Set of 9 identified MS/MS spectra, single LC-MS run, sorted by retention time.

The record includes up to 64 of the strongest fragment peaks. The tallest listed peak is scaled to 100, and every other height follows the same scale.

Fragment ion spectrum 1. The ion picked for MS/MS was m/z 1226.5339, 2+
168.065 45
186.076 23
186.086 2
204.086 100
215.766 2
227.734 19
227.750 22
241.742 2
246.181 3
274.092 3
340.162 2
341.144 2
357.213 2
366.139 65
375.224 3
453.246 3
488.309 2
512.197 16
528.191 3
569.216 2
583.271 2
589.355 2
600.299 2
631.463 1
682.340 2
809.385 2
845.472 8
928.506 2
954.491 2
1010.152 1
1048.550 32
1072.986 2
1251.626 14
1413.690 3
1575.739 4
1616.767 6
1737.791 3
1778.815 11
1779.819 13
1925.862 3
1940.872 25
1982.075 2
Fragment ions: 246.181 y2+ +VK | 375.224 y3+ +E | 488.309 y4+ +I | 589.355 y5+ +T | 186.086 b2+ +AN | 600.299 b6+ | 357.213 y3-H2O+ | 340.162 b4-H2O+ | 341.144 b4-NH3+ | 453.246 b5-H2O+ | 583.271 b6-NH3+ | 682.340 b7-NH3+ | 168.065 HexNAc-2H2O oxonium | 186.076 HexNAc-H2O oxonium | 204.086 HexNAc oxonium | 366.139 HexHexNAc oxonium | 512.197 HexHexNAcFuc oxonium | 528.191 Hex2HexNAc oxonium | 845.472 Y0+ | 1048.550 Y1+ | 1251.626 Y2+ | 1413.690 Y3+ | 1575.739 Y4+ | 1737.791 Y5+
Top hit: AN(+1606.59)ATIEVK, 0.90
Calculated monoisotopic mass: 2451.0521 Da | Share of listed intensity explained: 74% | Cleavages seen: 5 of 7 | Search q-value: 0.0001

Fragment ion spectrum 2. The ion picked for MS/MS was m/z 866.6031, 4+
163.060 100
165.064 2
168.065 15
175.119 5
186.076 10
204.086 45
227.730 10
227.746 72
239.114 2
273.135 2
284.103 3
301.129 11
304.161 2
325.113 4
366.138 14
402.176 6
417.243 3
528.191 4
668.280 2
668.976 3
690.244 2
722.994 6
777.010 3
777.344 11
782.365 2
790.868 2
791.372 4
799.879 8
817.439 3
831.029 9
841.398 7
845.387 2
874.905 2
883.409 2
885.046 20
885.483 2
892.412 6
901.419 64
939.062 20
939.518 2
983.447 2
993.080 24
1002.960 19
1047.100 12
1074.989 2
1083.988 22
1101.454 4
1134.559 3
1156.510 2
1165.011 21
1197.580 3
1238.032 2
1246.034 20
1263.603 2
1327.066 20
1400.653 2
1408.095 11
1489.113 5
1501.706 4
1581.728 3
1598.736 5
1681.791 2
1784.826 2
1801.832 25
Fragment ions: 175.119 y1+ +R | 304.161 y2+ +E | 417.243 y3+ +I | 817.439 y7+ | 1197.580 y10+ +HEN | 301.129 b2+ +YH | 402.176 b3+ +T | 668.280 b5+ +HE | 273.135 a2+ | 168.065 HexNAc-2H2O oxonium | 186.076 HexNAc-H2O oxonium | 204.086 HexNAc oxonium | 366.138 HexHexNAc oxonium | 528.191 Hex2HexNAc oxonium | 668.976 Y2+++ | 722.994 Y3+++ | 777.010 Y4+++ | 799.879 Y0++ | 831.029 Y5+++ | 901.419 Y1++ | 1002.960 Y2++ | 1083.988 Y3++ | 1165.011 Y4++ | 1246.034 Y5++ | 1598.736 Y0+ | 1801.832 Y1+ | 239.114 HT internal
Top hit: YHTHEN(+1864.63)GTLEIER, 0.90
Calculated monoisotopic mass: 3462.3826 Da | Share of listed intensity explained: 47% | Cleavages seen: 7 of 12 | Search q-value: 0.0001

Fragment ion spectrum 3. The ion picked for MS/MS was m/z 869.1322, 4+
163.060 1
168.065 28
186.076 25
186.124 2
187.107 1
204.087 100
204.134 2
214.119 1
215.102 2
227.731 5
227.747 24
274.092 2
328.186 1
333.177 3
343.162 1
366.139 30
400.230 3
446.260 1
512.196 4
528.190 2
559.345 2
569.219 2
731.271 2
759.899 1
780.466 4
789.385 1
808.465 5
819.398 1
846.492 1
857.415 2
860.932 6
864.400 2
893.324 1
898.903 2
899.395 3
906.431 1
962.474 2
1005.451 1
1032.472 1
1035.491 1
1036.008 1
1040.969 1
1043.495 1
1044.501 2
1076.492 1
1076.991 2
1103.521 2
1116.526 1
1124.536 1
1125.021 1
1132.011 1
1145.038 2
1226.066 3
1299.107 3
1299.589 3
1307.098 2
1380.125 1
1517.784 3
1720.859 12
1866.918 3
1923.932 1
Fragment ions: 204.134 y2+ +GK | 333.177 y3+ +E | 446.260 y4+ +I | 559.345 y5+ +L | 846.492 y8+ +STV | 214.119 b2+ +NV | 343.162 b3+ +E | 187.107 y2-NH3+ | 186.124 a2+ | 168.065 HexNAc-2H2O oxonium | 186.076 HexNAc-H2O oxonium | 204.087 HexNAc oxonium | 366.139 HexHexNAc oxonium | 512.196 HexHexNAcFuc oxonium | 528.190 Hex2HexNAc oxonium | 860.932 Y1++ | 962.474 Y2++ | 1043.495 Y3++ | 1517.784 Y0+ | 1720.859 Y1+ | 1866.918 Y1+Fuc+ | 1923.932 Y2+
Top hit: NVETNNSTVLIEGK carrying about 1956 Da of N-glycan of unsettled composition, 0.90

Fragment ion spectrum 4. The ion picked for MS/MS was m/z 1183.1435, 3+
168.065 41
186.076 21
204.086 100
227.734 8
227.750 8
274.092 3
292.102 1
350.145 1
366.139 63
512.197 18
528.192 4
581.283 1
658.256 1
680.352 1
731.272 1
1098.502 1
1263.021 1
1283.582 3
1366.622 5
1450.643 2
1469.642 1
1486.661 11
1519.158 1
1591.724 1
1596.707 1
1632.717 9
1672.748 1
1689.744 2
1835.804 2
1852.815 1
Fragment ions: 581.283 y4+ | 680.352 y5+ +V | 1098.502 y9+ | 168.065 HexNAc-2H2O oxonium | 186.076 HexNAc-H2O oxonium | 204.086 HexNAc oxonium | 274.092 NeuAc-H2O oxonium | 292.102 NeuAc oxonium | 366.139 HexHexNAc oxonium | 512.197 HexHexNAcFuc oxonium | 528.192 Hex2HexNAc oxonium | 1283.582 Y0+ | 1486.661 Y1+ | 1632.717 Y1+Fuc+ | 1689.744 Y2+ | 1835.804 Y2+Fuc+
Top hit: N(+2262.81)ATGMEVGWYR at M+1, 0.90
Calculated monoisotopic mass: 3545.3908 Da | Share of listed intensity explained: 89% | Cleavages seen: 3 of 10 | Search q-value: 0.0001

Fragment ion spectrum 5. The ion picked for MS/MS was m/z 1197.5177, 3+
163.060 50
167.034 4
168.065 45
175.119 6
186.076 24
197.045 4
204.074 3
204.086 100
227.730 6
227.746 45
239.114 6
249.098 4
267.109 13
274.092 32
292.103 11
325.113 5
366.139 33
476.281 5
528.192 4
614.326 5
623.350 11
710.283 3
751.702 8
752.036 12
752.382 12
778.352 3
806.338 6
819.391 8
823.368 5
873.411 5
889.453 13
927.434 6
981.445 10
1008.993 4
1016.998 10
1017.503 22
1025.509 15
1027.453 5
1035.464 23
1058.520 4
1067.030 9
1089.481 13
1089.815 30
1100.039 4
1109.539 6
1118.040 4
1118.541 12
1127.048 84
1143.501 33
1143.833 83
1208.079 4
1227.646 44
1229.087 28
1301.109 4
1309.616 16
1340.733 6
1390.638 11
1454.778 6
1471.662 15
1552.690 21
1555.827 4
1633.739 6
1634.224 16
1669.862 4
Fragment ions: 175.119 y1+ +R | 476.281 y4+ +SLT | 623.350 y5+ +F | 889.453 y7+ +HE | 1017.503 y8+ +Q | 1227.646 y10+ +PI | 614.326 y10++ | 1340.733 y11+ +L | 1454.778 y12+ +N | 1555.827 y13+ +T | 1669.862 y14+ +N | 267.109 b2+ +HE | 710.283 b6+ | 823.368 b7+ +L | 249.098 b2-H2O+ | 806.338 b7-NH3+ | 239.114 a2+ | 168.065 HexNAc-2H2O oxonium | 186.076 HexNAc-H2O oxonium | 204.086 HexNAc oxonium | 366.139 HexHexNAc oxonium | 528.192 Hex2HexNAc oxonium | 751.702 Y1+++ | 819.391 Y2+++ | 873.411 Y3+++ | 927.434 Y4+++ | 981.445 Y5+++ | 1025.509 Y0++ | 1127.048 Y1++ | 1309.616 Y3++ | 1390.638 Y4++ | 1471.662 Y5++ | 752.036 Y1+++ isotope
Top hit: HENNTNLPIQHEFSLTR carrying about 1541 Da of N-glycan of unsettled composition, 0.90

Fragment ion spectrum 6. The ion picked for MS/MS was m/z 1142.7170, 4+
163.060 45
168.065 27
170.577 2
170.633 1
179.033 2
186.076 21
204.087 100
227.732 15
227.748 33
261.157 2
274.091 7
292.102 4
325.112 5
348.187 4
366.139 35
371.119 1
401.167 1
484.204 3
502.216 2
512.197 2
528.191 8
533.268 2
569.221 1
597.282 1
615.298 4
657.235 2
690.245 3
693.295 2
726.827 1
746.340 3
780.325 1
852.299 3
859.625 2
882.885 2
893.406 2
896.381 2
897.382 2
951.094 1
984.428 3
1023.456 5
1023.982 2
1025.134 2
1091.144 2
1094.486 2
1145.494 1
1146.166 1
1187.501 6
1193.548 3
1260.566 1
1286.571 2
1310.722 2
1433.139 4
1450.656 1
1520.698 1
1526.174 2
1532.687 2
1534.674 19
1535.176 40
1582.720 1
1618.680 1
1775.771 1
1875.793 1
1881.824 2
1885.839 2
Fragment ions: 261.157 y2+ +NK | 348.187 y3+ +S | 533.268 y5+ +NA | 693.295 y6+ +C(+57.02) | 984.428 y8+ +YQ | 1885.839 y17+ | 401.167 b4+ | 502.216 b5+ +T | 615.298 b6+ +I | 746.340 b7+ +M | 893.406 b8+ +F | 1094.486 b10+ +SN | 1193.548 b11+ +V | 1450.656 b13+ +QE | 484.204 b5-H2O+ | 597.282 b6-H2O+ | 168.065 HexNAc-2H2O oxonium | 186.076 HexNAc-H2O oxonium | 204.087 HexNAc oxonium | 366.139 HexHexNAc oxonium | 528.191 Hex2HexNAc oxonium | 1023.456 Y1+++ | 1091.144 Y2+++ | 1433.139 Y0++ | 1534.674 Y1++ | 1535.176 Y1++ isotope
Top hit: IDGDTIMFSNVQESSSAVYQC(+57.02)NASNK, glycosylated (about 1703 Da of glycan, composition uncertain), 0.90

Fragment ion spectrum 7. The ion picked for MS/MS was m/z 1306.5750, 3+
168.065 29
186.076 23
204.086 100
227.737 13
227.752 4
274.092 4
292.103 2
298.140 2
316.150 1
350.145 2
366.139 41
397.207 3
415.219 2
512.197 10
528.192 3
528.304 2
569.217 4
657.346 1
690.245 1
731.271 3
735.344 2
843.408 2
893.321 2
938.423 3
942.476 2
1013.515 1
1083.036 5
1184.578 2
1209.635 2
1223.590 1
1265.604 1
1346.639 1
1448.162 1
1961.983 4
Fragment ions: 735.344 y6+ | 316.150 b3+ +DVT | 415.219 b4+ +V | 528.304 b5+ +I | 657.346 b6+ +E | 843.408 b8+ +GE | 942.476 b9+ +V | 1013.515 b10+ +A | 298.140 b3-H2O+ | 397.207 b4-H2O+ | 1209.635 b12-H2O+ | 168.065 HexNAc-2H2O oxonium | 186.076 HexNAc-H2O oxonium | 204.086 HexNAc oxonium | 366.139 HexHexNAc oxonium | 512.197 HexHexNAcFuc oxonium | 528.192 Hex2HexNAc oxonium | 1083.036 Y1++ | 1184.578 Y2++ | 1265.604 Y3++ | 1346.639 Y4++ | 1961.983 Y0+
Top hit: DVTVIEGEVATISC(+57.02)QVNK carrying about 1956 Da of N-glycan of unsettled composition, 0.90

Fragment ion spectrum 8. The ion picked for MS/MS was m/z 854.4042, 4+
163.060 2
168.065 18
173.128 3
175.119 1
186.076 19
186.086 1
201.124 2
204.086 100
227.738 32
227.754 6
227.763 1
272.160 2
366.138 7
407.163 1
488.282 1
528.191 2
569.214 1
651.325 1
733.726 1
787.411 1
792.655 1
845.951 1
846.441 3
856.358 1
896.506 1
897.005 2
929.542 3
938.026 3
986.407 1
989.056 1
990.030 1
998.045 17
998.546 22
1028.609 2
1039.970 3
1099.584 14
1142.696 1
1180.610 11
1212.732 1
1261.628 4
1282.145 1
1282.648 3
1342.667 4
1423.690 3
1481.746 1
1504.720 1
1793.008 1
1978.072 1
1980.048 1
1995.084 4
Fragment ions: 488.282 y4+ | 929.542 y8+ | 1028.609 y9+ +V | 1212.732 y11+ +AL | 651.325 b6+ | 846.441 b8-NH3+ | 168.065 HexNAc-2H2O oxonium | 186.076 HexNAc-H2O oxonium | 204.086 HexNAc oxonium | 366.138 HexHexNAc oxonium | 528.191 Hex2HexNAc oxonium | 787.411 Y3+++ | 896.506 Y0++ | 998.045 Y1++ | 1099.584 Y2++ | 1180.610 Y3++ | 1342.667 Y5++ | 1995.084 Y1+ | 173.128 SL-CO internal | 201.124 SL internal | 897.005 Y0++ isotope | 998.546 Y1++ isotope
Top hit: IN(+1622.58)NTHALVSLLQNLNK, 0.90
Calculated monoisotopic mass: 3413.5819 Da | Share of listed intensity explained: 75% | Cleavages seen: 5 of 15 | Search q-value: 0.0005

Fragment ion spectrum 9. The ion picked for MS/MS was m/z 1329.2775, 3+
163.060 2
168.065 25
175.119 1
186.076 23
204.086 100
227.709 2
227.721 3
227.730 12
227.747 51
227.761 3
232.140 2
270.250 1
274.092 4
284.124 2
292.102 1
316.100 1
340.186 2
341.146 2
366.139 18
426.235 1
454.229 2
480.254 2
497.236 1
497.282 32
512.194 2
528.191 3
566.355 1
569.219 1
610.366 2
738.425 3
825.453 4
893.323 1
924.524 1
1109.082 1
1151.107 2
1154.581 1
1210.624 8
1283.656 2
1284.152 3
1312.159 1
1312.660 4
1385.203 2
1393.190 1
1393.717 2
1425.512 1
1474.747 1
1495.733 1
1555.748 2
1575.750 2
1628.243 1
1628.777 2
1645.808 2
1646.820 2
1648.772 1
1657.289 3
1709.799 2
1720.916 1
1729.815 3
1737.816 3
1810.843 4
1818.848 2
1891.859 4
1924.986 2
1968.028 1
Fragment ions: 175.119 y1+ +R | 232.140 y2+ +G | 497.282 y5+ +PPA | 610.366 y6+ +L | 738.425 y8+ +GA | 825.453 y9+ +S | 924.524 y10+ +V | 454.229 b5+ | 480.254 y5-NH3+ | 1968.028 b20-H2O+ | 426.235 a5+ | 168.065 HexNAc-2H2O oxonium | 186.076 HexNAc-H2O oxonium | 204.086 HexNAc oxonium | 366.139 HexHexNAc oxonium | 512.194 HexHexNAcFuc oxonium | 528.191 Hex2HexNAc oxonium | 1109.082 Y0++ | 1210.624 Y1++ | 1283.656 Y1+Fuc++ | 1312.159 Y2++ | 1385.203 Y2+Fuc++ | 1393.190 Y3++ | 284.124 PGE internal | 340.186 EPL internal | 341.146 GPGE internal | 566.355 PLELL internal | 1284.152 Y1+Fuc++ isotope
Top hit: IGPGEPLELLC(+57.02)NVSGALPPAGR with an N-glycan of about 1769 Da, composition not settled, 0.90

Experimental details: Proteolysis: trypsin. The spectra were recorded with HCD fragmentation.